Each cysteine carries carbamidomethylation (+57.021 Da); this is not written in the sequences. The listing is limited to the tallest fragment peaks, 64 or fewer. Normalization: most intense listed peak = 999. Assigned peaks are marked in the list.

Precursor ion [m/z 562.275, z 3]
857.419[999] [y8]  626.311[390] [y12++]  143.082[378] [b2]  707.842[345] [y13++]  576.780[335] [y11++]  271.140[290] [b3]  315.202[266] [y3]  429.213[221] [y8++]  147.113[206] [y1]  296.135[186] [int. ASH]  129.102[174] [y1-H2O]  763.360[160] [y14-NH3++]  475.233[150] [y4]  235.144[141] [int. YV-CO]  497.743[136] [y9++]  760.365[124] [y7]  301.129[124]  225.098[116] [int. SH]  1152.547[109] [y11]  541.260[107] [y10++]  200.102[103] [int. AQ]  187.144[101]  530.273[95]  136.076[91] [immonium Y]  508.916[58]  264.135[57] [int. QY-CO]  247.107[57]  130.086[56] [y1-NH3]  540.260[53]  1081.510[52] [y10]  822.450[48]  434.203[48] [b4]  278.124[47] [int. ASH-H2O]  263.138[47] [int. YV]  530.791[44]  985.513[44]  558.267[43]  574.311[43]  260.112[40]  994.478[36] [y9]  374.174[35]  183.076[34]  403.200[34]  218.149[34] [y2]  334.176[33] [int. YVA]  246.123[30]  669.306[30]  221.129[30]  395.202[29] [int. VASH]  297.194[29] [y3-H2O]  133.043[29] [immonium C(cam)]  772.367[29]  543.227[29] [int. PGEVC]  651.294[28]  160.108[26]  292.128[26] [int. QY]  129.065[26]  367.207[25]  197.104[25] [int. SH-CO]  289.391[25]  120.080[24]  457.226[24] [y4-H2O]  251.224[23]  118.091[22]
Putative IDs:
- AAQYVASHPGEVCPAK: 99%
Chemical formula: C73H113N21O23S; Theoretical neutral mass: 1683.8039 Da; Intensity explained: 83%; Bond coverage: 12 of 15; Source protein: Alkyl hydroperoxide reductase C (ahpC, P0AE10); Protein's organism: Escherichia coli

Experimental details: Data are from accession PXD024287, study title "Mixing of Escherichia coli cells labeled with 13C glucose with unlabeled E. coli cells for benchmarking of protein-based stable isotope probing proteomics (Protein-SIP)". In terms of species, the sample is from Escherichia coli. Sample conditions: strain: K-12; material: cell pellet; medium: M9 minimal medium with glucose. The protein sample was treated with trypsin for digestion. For these measurements the instrument was Q Exactive Plus and fragmentation was done by HCD.